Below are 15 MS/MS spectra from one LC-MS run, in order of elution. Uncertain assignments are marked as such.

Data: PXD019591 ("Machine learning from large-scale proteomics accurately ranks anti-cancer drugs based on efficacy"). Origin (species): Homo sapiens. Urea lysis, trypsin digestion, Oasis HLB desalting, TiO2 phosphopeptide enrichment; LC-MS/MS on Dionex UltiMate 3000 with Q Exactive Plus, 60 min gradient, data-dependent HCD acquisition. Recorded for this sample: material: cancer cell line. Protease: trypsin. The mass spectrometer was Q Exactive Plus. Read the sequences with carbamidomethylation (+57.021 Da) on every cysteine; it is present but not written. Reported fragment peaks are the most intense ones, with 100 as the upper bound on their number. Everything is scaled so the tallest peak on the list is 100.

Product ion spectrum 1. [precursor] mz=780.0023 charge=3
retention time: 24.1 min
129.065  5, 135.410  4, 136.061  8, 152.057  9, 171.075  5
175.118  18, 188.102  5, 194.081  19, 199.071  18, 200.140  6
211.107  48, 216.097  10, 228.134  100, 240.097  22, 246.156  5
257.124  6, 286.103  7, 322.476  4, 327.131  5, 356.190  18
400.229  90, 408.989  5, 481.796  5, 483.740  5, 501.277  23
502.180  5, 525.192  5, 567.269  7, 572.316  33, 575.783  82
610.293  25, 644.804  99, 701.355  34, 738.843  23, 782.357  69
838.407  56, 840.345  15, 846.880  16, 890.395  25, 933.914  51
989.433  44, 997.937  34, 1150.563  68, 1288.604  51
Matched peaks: 129.065 is internal-GA; 175.118 is y1; 188.102 is internal-QS-CO; 200.140 is a2; 211.107 is b2-NH3; 216.097 is internal-QS; 228.134 is b2; 246.156 is y2; 257.124 is internal-QQ; 356.190 is b3; 400.229 is y4; 483.740 is y9^2; 501.277 is y5; 567.269 is y11-NH3^2; 572.316 is y6; 575.783 is y11^2; 610.293 is y12-H3PO4^2; 701.355 is y7; 838.407 is y8; 840.345 is y16^2; 997.937 is b20-H3PO4^2; 1150.563 is y11
Proposed sequence: VQQSSESSTSS(ph)PSQHEATPGAR (confidence 0.90)

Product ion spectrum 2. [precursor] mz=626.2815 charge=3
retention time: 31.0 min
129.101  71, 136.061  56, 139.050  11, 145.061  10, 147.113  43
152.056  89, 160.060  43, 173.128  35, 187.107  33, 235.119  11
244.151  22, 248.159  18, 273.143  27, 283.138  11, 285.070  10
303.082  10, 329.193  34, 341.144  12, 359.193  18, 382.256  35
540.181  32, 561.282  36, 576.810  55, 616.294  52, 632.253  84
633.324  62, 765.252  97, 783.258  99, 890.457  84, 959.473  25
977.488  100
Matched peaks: 129.101 is y1-H2O; 145.061 is internal-SG; 147.113 is y1; 187.107 is internal-SV; 248.159 is y2; 359.193 is y3-H2O; 540.181 is b4; 616.294 is y5-NH3; 633.324 is y5; 890.457 is y8; 959.473 is y9-H2O; 977.488 is y9
Proposed sequence: RS(ph)TDSSSVSGSLQQETK (confidence 0.55); else RST(ph)DSSSVSGSLQQETK (confidence 0.20); else RSTDS(ph)SSVSGSLQQETK (confidence 0.10)
Localization is not certain.

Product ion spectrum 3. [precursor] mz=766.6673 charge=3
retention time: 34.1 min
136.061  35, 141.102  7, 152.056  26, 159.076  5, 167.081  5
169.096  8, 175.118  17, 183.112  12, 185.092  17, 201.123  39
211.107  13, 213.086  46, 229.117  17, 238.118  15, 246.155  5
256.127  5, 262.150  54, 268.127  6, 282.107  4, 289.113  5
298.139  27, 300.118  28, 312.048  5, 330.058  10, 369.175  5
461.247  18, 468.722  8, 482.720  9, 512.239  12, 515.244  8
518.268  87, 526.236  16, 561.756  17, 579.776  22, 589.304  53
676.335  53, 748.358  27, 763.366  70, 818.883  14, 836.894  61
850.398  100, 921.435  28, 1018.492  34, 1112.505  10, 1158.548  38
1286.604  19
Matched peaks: 141.102 is internal-PA-CO; 159.076 is internal-TG; 167.081 is internal-SP-H2O; 169.096 is internal-PA; 175.118 is y1; 185.092 is internal-SP; 201.123 is a2; 211.107 is b2-H2O; 213.086 is internal-PD; 229.117 is b2; 238.118 is internal-PAS-H2O; 246.155 is y2; 256.127 is internal-PAS; 282.107 is internal-SPD-H2O; 298.139 is b3-H2O; 300.118 is internal-SPD; 461.247 is y5; 515.244 is internal-PSTTGA; 518.268 is y6; 579.776 is y14-H3PO4^2; 589.304 is y7; 676.335 is y8; 763.366 is y9; 836.894 is y20-H3PO4^2; 850.398 is y10; 921.435 is y11; 1018.492 is y12; 1158.548 is y14-H3PO4; 1286.604 is y16-H3PO4
Proposed sequence: EVSPDPSTTGAAS(ph)PASSSAGGSAAR (confidence 0.99)

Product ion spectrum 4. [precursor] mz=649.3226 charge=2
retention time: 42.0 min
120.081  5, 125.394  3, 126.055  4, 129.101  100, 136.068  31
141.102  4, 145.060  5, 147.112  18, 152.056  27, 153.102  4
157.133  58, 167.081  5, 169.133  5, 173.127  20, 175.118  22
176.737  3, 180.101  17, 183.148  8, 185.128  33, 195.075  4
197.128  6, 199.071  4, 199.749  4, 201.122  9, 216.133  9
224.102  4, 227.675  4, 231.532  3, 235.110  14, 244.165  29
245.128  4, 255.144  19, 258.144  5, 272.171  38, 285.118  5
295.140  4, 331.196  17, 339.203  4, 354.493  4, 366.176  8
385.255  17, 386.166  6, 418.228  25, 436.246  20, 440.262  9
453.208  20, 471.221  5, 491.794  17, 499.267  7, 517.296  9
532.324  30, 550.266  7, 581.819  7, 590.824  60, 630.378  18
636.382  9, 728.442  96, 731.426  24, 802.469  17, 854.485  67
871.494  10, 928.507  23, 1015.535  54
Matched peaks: 129.101 is y1-H2O; 147.112 is y1; 157.133 is a2; 185.128 is b2; 244.165 is y2; 258.144 is internal-LSG; 331.196 is y3; 418.228 is y4; 436.246 is y9-H3PO4^2; 517.296 is y5; 630.378 is y6; 731.426 is y7; 802.469 is y8; 928.507 is y10-H3PO4; 1015.535 is y11-H3PO4
Proposed sequence: ALSGS(ph)ATLVSSPK (confidence 0.95)

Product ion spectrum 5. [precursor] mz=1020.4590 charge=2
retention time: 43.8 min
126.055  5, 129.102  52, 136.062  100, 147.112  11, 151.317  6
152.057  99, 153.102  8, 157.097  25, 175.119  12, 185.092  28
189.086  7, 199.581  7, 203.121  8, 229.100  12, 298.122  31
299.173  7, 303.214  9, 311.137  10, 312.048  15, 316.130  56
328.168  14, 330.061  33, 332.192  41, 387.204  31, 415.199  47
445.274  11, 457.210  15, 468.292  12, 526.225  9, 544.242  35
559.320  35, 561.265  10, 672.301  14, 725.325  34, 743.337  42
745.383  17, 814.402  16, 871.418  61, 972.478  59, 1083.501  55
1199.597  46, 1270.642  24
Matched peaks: 129.102 is y1-H2O; 147.112 is y1; 157.097 is a2; 185.092 is b2; 229.100 is internal-PM; 298.122 is b3-H2O; 299.173 is internal-QAV; 316.130 is b3; 328.168 is internal-PMV; 332.192 is y3; 387.204 is a4; 415.199 is b4; 445.274 is y4; 457.210 is internal-PMVE; 544.242 is b5; 559.320 is y5; 672.301 is b6; 725.325 is b7-H2O; 743.337 is b7; 745.383 is y7; 814.402 is y8-H3PO4; 871.418 is y9-H3PO4; 972.478 is y10-H3PO4; 1199.597 is y12-H3PO4; 1270.642 is y13-H3PO4
Proposed sequence: SPMVEQAVQTGS(ph)ADNLNAK (confidence 0.98)

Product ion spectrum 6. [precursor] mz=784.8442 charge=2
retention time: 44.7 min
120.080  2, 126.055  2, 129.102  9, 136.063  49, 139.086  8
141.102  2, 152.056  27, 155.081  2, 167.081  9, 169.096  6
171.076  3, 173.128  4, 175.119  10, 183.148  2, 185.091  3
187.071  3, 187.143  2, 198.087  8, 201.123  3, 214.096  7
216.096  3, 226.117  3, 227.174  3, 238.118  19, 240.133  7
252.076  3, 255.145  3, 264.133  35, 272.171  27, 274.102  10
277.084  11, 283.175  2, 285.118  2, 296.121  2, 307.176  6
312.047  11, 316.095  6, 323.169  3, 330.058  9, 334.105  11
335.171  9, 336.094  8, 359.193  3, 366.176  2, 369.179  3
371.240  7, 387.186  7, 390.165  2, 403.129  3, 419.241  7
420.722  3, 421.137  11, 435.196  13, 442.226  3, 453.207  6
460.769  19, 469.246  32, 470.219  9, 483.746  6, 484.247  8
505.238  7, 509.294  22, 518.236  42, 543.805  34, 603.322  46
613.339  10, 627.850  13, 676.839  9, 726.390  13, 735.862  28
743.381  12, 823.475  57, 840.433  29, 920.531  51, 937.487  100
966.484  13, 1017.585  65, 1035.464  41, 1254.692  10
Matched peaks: 120.080 is imm. F; 173.128 is a2; 175.119 is y1; 201.123 is b2; 240.133 is b3-H2O; 255.145 is y2-NH3; 272.171 is y2; 274.102 is internal-SGE; 316.095 is internal-GEM(ox)-H2O; 334.105 is internal-GEM(ox); 336.094 is internal-PAS(ph); 359.193 is a4; 369.179 is b4-H2O; 387.186 is b4; 419.241 is y3; 420.722 is y8-H3PO4^2; 421.137 is internal-SGEM(ox); 469.246 is y9-H3PO4^2; 518.236 is y9^2; 603.322 is y5; 743.381 is y7-H3PO4; 840.433 is y8-H3PO4; 937.487 is y9-H3PO4; 1035.464 is y9
Proposed sequence: LSGEM(ox)PPAS(ph)PSFPR (confidence 0.99)

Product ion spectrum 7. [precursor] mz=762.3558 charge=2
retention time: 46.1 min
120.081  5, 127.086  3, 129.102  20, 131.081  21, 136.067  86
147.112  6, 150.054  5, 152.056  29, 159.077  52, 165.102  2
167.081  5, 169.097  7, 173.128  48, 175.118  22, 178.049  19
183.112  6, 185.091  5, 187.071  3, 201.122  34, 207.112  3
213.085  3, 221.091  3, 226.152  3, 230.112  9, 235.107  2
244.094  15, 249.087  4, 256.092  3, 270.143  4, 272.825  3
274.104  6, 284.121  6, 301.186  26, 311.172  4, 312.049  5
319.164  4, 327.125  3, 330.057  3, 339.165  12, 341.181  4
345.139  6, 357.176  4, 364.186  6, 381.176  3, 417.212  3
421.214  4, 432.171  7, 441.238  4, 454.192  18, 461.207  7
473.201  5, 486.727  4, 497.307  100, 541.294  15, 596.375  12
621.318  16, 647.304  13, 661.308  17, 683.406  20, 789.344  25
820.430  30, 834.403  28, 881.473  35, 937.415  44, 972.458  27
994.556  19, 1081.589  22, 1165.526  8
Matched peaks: 129.102 is y1-H2O; 131.081 is a2; 147.112 is y1; 159.077 is b2; 226.152 is y2-H2O; 230.112 is b3; 256.092 is internal-ADS-H2O; 274.104 is internal-ADS; 301.186 is y3; 327.125 is b4-H2O; 345.139 is b4; 432.171 is b5; 441.238 is y9-H3PO4^2; 497.307 is y5; 541.294 is y11-H3PO4^2; 596.375 is y6; 683.406 is y7; 881.473 is y9-H3PO4; 994.556 is y10-H3PO4; 1081.589 is y11-H3PO4
Proposed sequence: SAADSIS(ph)ESVPVGPK (confidence 0.99)

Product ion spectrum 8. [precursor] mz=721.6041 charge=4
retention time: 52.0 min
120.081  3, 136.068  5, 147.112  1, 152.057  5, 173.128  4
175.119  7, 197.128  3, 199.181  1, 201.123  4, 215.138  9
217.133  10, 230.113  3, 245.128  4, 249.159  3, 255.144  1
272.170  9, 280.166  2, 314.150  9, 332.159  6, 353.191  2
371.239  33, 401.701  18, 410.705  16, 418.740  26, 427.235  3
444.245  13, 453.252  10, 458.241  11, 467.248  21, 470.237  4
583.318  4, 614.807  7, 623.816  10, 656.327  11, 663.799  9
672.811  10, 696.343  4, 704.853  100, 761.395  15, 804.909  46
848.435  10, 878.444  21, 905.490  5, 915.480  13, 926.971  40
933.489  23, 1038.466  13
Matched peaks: 120.081 is imm. F; 173.128 is internal-SL-CO; 175.119 is y1; 197.128 is internal-VP; 201.123 is internal-SL; 215.138 is a2; 217.133 is internal-PF-CO; 245.128 is internal-PF; 255.144 is y2-NH3; 272.170 is y2; 314.150 is internal-PFS-H2O; 332.159 is internal-PFS; 371.239 is y3; 410.705 is b7-H3PO4^2; 418.740 is y7^2; 467.248 is b8-H3PO4^2; 470.237 is y12^3; 583.318 is y5; 656.327 is y11^2; 672.811 is b11-H2O^2; 696.343 is y12-NH3^2; 704.853 is y12^2; 761.395 is y13^2; 804.909 is y14^2; 878.444 is y15^2; 926.971 is y16^2; 933.489 is b8-H3PO4
Proposed sequence: ELTNRHS(ph)LPFSLPSQMEPRPDVPR (confidence 0.60); else ELT(ph)NRHSLPFSLPSQMEPRPDVPR (confidence 0.35)
Localization is not certain.

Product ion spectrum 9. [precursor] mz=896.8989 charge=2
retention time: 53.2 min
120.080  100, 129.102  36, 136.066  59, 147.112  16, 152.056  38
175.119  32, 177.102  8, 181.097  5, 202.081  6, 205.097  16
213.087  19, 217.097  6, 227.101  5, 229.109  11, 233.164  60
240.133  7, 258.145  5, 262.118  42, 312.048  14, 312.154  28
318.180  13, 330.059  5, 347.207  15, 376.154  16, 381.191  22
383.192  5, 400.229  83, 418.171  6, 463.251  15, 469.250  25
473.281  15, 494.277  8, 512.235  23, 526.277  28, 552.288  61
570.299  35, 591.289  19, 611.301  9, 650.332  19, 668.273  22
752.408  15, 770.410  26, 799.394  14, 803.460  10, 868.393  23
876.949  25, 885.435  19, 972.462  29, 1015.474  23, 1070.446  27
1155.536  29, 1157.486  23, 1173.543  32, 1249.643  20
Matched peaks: 120.080 is imm. F; 175.119 is y1; 177.102 is internal-FG-CO; 202.081 is internal-NS; 205.097 is internal-FG; 233.164 is a2; 262.118 is internal-FN; 318.180 is b3; 400.229 is y3; 469.250 is y4-H3PO4; 570.299 is y5-H3PO4; 668.273 is y5; 770.410 is y7-H3PO4; 868.393 is y7; 885.435 is y8-H3PO4; 972.462 is y9-H3PO4; 1070.446 is y9; 1157.486 is y10; 1173.543 is y11-H3PO4
Proposed sequence: LFGGFNSSDTVTS(ph)PQR (confidence 0.98)

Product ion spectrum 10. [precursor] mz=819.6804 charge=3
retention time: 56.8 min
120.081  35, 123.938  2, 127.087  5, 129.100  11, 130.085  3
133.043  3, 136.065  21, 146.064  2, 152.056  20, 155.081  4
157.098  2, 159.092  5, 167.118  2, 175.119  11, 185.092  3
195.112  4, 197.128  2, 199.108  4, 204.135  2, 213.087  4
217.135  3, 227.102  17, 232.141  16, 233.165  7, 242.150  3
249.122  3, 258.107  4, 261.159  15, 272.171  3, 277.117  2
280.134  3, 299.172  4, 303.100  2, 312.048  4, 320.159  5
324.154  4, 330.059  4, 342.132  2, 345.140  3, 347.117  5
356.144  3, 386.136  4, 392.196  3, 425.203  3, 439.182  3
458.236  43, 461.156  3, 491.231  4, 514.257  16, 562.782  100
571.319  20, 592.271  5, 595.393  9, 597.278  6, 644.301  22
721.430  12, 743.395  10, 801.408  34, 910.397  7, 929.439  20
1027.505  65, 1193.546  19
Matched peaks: 127.087 is internal-GP-CO; 155.081 is internal-GP; 167.118 is internal-PP-CO; 175.119 is y1; 195.112 is internal-PP; 199.108 is internal-PE-CO; 227.102 is internal-PE; 232.141 is y2; 242.150 is b3; 324.154 is internal-PPE; 425.203 is internal-PPET; 458.236 is y4; 514.257 is y9^2; 562.782 is y10^2; 571.319 is y5; 801.408 is y7; 1027.505 is y9
Proposed sequence: LGADGAGS(ph)TES(ph)LGGPPETELPEGR (confidence 0.60); else LGADGAGST(ph)ES(ph)LGGPPETELPEGR (confidence 0.25); else LGADGAGS(ph)T(ph)ESLGGPPETELPEGR (confidence 0.05)
Localization is not certain.

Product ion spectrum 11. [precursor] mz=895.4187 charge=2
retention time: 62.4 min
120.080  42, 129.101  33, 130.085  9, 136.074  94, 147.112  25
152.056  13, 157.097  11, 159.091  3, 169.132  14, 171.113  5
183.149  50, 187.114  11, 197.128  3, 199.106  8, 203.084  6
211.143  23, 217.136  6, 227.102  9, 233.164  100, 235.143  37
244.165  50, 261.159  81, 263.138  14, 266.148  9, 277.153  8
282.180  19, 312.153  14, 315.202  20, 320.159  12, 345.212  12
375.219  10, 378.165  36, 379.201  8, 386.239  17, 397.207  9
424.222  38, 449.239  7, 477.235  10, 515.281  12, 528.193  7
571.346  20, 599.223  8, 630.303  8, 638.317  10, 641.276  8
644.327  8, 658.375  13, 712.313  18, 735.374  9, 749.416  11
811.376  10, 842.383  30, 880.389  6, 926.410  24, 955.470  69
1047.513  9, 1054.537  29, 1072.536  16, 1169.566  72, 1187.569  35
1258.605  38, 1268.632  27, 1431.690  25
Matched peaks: 120.080 is imm. F; 129.101 is y1-H2O; 130.085 is y1-NH3; 136.074 is imm. Y; 147.112 is y1; 233.164 is a2; 235.143 is internal-YV-CO; 244.165 is y2; 261.159 is b2; 263.138 is internal-YV; 277.153 is internal-IY; 315.202 is y3; 378.165 is internal-YVD; 386.239 is y4; 424.222 is b3; 477.235 is internal-YVDV; 515.281 is y5; 638.317 is b5; 644.327 is y6; 842.383 is y8-H3PO4; 955.470 is y9-H3PO4; 1054.537 is y10-H3PO4; 1169.566 is y11-H3PO4; 1268.632 is y12-H3PO4; 1431.690 is y13-H3PO4
Proposed sequence: FIYVDVIS(ph)EEEAAPK (confidence 0.99)

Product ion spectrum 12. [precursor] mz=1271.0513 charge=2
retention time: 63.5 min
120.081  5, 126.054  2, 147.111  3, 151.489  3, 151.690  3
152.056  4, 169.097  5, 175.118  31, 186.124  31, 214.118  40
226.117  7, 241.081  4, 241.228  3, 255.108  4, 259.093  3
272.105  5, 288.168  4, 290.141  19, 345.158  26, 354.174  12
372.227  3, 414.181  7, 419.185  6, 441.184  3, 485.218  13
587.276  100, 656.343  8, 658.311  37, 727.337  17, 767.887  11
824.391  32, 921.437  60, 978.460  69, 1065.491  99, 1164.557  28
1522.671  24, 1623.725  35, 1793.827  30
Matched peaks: 120.081 is imm. F; 169.097 is internal-AP; 175.118 is y1; 186.124 is a2; 214.118 is b2; 290.141 is y2; 345.158 is b3; 414.181 is b4-H2O; 419.185 is y3; 485.218 is b5-H2O; 587.276 is y5; 658.311 is y6; 727.337 is y7-H3PO4; 824.391 is y8-H3PO4; 921.437 is b9; 978.460 is y10-H3PO4; 1065.491 is y11-H3PO4; 1164.557 is y12-H3PO4; 1522.671 is b15; 1623.725 is y16-H3PO4; 1793.827 is y18-H3PO4
Proposed sequence: NVMSAFGLTDDQVSGPPS(ph)APAEDR (confidence 0.98)

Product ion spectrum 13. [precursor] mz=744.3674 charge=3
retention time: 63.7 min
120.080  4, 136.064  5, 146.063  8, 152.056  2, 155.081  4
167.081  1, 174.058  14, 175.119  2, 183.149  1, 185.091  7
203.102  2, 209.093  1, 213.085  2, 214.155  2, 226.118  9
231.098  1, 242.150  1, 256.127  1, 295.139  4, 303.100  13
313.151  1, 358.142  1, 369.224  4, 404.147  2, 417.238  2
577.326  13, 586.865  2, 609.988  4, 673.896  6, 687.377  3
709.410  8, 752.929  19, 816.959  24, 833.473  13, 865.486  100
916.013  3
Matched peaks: 146.063 is a1; 155.081 is internal-PG; 174.058 is b1; 175.119 is y1; 203.102 is internal-ET-CO; 213.085 is internal-ET-H2O; 226.118 is internal-PGA; 231.098 is internal-ET; 256.127 is internal-TPG; 303.100 is b2; 313.151 is internal-PGAS; 369.224 is y3; 404.147 is b3; 417.238 is y8-H3PO4^2; 586.865 is y11-H3PO4^2; 609.988 is y18^3; 673.896 is y13-H3PO4^2; 709.410 is y14-H3PO4^2; 752.929 is y15-H3PO4^2; 816.959 is y17-H3PO4^2; 833.473 is y8-H3PO4; 865.486 is y18-H3PO4^2; 916.013 is y19-H3PO4^2
Proposed sequence: (ac)-METPGASASSLLLPAAS(ph)RPPR (confidence 0.99)

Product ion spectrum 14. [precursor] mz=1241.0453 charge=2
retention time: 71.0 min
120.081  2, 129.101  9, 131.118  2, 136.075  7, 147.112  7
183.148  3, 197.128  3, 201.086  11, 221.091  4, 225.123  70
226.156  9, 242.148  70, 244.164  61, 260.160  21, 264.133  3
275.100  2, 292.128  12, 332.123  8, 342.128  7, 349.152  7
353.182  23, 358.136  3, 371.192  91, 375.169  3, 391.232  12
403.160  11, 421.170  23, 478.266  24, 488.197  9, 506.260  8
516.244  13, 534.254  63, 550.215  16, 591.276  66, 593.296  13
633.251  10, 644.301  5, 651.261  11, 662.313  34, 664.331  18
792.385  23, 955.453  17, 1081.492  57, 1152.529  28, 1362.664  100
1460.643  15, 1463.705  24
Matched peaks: 120.081 is imm. F; 129.101 is y1-H2O; 136.075 is imm. Y; 147.112 is y1; 201.086 is internal-AE; 221.091 is internal-YG; 225.123 is b2-H2O; 226.156 is y2-H2O; 242.148 is internal-LQ; 244.164 is y2; 264.133 is internal-QY-CO; 292.128 is internal-QY; 349.152 is internal-QYG; 353.182 is b3-H2O; 371.192 is b3; 391.232 is y3; 421.170 is internal-YGAE; 478.266 is y4; 506.260 is a4; 516.244 is b4-H2O; 534.254 is b4; 591.276 is b5; 593.296 is y5; 644.301 is b6-H2O; 662.313 is b6; 664.331 is y6; 792.385 is y8; 955.453 is y9; 1081.492 is y11-H3PO4; 1152.529 is y12-H3PO4; 1362.664 is y14-H3PO4; 1460.643 is y14; 1463.705 is y15-H3PO4
Proposed sequence: (ac)-SLQYGAEETPLAGS(ph)YGAADSFPK (confidence 0.99)

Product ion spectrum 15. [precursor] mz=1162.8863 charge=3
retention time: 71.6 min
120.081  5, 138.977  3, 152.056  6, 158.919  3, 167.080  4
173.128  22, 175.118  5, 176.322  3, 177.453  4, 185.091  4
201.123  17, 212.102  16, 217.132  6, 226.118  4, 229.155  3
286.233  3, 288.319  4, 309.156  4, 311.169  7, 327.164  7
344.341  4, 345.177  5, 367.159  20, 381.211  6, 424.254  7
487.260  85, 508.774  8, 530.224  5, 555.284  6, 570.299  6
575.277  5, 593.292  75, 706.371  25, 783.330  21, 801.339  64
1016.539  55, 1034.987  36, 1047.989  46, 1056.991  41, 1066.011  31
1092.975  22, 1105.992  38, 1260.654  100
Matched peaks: 120.081 is imm. F; 173.128 is a2; 201.123 is b2; 311.169 is internal-PNV; 327.164 is b4-H2O; 345.177 is b4; 381.211 is y3; 424.254 is internal-PNVL; 508.774 is y9^2; 575.277 is y5-H2O; 593.292 is y5; 706.371 is y6; 1016.539 is y9; 1260.654 is y11
Proposed sequence: SLGSVS(ph)PSSSGFSSPHSGSTISIPFPNVLPDFSK (confidence 0.20); else SLGSVSPSSSGFSS(ph)PHSGSTISIPFPNVLPDFSK (confidence 0.10); else SLGSVSPSSSGFSSPHSGSTIS(ph)IPFPNVLPDFSK (confidence 0.10)
Localization is not certain.